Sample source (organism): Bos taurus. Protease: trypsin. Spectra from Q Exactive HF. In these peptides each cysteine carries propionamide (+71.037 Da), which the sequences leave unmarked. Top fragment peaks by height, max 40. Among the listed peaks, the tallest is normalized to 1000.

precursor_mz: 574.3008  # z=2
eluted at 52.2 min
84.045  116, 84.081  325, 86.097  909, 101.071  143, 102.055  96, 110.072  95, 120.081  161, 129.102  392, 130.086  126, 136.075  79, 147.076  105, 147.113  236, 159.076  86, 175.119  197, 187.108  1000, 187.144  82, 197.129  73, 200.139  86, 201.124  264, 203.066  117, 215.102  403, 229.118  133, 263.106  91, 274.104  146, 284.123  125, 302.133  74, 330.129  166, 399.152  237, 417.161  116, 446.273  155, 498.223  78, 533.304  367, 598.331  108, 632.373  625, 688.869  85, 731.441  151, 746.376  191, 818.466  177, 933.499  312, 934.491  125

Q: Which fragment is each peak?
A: 86.097 Imm-L/I; 159.076 int. GT; 175.119 y1; 187.108 a2; 203.066 int. DS; 215.102 b2; 302.133 a3; 330.129 b3; 399.152 b4-H2O; 417.161 b4; 446.273 y4; 498.223 b5-H2O; 533.304 y5; 632.373 y6; 731.441 y7; 818.466 y8; 933.499 y9

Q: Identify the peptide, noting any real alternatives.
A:
#1 DVDSVVSGTLR | 0.99